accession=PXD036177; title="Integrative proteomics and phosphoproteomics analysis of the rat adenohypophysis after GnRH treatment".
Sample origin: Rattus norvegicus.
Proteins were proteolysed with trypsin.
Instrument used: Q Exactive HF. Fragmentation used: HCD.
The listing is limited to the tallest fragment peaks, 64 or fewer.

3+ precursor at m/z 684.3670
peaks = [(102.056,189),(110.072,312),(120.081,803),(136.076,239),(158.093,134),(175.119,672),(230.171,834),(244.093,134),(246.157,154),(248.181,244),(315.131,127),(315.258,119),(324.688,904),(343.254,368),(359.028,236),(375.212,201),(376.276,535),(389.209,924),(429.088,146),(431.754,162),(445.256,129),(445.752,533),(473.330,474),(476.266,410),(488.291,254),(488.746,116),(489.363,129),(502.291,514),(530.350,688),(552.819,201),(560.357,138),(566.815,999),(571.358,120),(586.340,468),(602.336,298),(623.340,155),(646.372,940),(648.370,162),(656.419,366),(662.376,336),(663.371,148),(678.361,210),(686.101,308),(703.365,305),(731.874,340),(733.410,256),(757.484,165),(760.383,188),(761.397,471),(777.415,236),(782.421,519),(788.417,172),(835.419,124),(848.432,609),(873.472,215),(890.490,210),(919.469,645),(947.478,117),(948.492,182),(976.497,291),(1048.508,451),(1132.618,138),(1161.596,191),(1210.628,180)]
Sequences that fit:
* [TMT6plex]-RFDEILEASDGIMVAR: almost certain
PTMs: a TMT 6/10/11-plex tag on the N-terminus | Formula: C86[13C]4H148N23[15N]O28S | Calculated monoisotopic mass: 2050.0720 Da | Mass error: +3.5 ppm | Matched intensity: 60% | Bonds covered: 12 of 15 | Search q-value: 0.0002 | Measured neutral mass: 2050.079 Da | Residues whose order the peaks leave open: R1-D3, M13-V14
Interpreted peaks:
* 102.06 = E immonium
* 120.08 = F immonium
* 158.09 = y1-NH3
* 175.12 = y1
* 230.17 = intact tag
* 246.16 = y2
* 324.69 = b3(2+)
* 389.21 = b4(2+)
* 445.75 = b5(2+)
* 476.27 = y4
* 502.29 = b6(2+)
* 566.82 = b7(2+)
* 602.34 = b8(2+)
* 646.37 = y6
* 648.37 = b3
* 678.36 = precursor-H2O(3+)
* 703.37 = b10(2+)
* 731.87 = b11(2+)
* 760.38 = b4-NH3
* 761.40 = y7
* 777.42 = b4
* 788.42 = b12(2+)
* 848.43 = y8
* 873.47 = b5-NH3
* 890.49 = b5
* 919.47 = y9
* 1048.51 = y10
* 1132.62 = b7
* 1161.60 = y11